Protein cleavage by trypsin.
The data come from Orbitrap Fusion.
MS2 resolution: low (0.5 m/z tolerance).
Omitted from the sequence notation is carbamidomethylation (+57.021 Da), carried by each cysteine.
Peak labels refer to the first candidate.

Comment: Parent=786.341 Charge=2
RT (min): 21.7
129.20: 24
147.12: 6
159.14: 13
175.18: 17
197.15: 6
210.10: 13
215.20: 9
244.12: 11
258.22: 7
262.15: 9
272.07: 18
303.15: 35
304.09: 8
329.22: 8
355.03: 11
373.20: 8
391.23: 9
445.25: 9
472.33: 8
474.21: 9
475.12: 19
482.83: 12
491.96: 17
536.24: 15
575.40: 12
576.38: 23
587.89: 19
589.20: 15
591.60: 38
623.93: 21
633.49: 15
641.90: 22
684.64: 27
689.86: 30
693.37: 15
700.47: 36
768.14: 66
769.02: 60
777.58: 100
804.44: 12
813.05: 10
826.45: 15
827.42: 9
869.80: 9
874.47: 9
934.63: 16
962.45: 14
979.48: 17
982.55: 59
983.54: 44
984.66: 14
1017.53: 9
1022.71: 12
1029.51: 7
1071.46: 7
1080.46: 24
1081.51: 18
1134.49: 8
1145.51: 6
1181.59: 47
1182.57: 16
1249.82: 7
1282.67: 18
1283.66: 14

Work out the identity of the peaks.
{"p-H2O^2": 777.58, "y10": 1181.59, "y10^2": 591.60, "y2": 303.15, "y9": 1080.46, "y5": 576.38, "y11^2": 641.90, "y4": 475.12, "b3-H2O": 272.07, "y9 M+1": 1081.51, "y11": 1282.67, "y8": 979.48, "y1": 175.18, "y10 M+1": 1182.57, "y7": 826.45, "y8-NH3": 962.45, "y11 M+1": 1283.66, "b2": 159.14, "b6-H2O": 575.40, "y7 M+1": 827.42, "a3": 262.15, "b4": 391.23, "b5-H2O": 474.21, "b4-H2O": 373.20}

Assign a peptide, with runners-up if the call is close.
GTMTTTH[Oxidation]SYTGDQR (highly likely)

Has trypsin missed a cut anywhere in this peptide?
There are none.

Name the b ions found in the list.
b2 and b4.